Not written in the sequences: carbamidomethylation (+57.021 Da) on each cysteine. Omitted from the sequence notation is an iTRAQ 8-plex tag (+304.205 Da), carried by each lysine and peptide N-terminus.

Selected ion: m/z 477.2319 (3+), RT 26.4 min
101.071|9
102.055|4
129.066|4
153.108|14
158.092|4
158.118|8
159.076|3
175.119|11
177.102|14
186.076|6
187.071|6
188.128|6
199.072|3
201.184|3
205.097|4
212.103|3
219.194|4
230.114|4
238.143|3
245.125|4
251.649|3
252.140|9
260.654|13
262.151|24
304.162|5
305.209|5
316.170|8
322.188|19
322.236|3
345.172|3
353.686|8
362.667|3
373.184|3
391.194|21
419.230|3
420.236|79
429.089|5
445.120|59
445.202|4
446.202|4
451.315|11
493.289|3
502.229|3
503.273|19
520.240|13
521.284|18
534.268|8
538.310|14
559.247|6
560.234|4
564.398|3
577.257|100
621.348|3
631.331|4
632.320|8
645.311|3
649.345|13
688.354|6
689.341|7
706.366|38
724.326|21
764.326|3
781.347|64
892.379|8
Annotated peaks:
| m/z | ion |
|---|---|
| 101.07 | imm. Q |
| 102.06 | imm. E |
| 158.09 | y1-NH3 |
| 159.08 | internal GE-CO |
| 175.12 | y1 |
| 177.10 | internal GF-CO |
| 187.07 | internal GE |
| 205.10 | internal GF |
| 212.10 | internal TQ-H2O |
| 230.11 | internal TQ |
| 245.13 | y2-NH3 |
| 262.15 | y2 |
| 305.21 | tag ion |
| 362.67 | y6(2+) |
| 373.18 | y3-H2O |
| 391.19 | y3 |
| 420.24 | b1 |
| 446.20 | y8-H2O(2+) |
| 493.29 | a2 |
| 502.23 | y4-H2O |
| 503.27 | b2-H2O |
| 520.24 | y4 |
| 521.28 | b2 |
| 559.25 | y5-H2O |
| 560.23 | y5-NH3 |
| 577.26 | y5 |
| 621.35 | a3 |
| 631.33 | b3-H2O |
| 632.32 | b3-NH3 |
| 649.35 | b3 |
| 688.35 | b4-H2O |
| 689.34 | b4-NH3 |
| 706.37 | b4 |
| 724.33 | y6 |
| 764.33 | y7-NH3 |
| 781.35 | y7 |
| 892.38 | y8-NH3 |
Sequences that fit:
1. DTQGFGEESR	almost certain
Mods: only the fixed ones
Calculated monoisotopic mass: 1428.6788 Da
Mass error: -3.4 ppm
Explained intensity: 70%
Backbone bonds with an ion: 9 of 9
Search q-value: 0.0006
Residues whose order the peaks leave open: none

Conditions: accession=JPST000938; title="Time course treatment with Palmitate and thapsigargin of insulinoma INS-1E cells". Sample origin: Rattus rattus. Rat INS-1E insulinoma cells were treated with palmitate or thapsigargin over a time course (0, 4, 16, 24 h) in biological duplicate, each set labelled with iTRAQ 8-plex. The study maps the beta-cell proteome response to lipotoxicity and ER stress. Sample details: material: INS-1E insulinoma cells; strain: INS-1E. The peptides result from digestion with trypsin. Spectra were recorded on LTQ Orbitrap Velos using HCD fragmentation.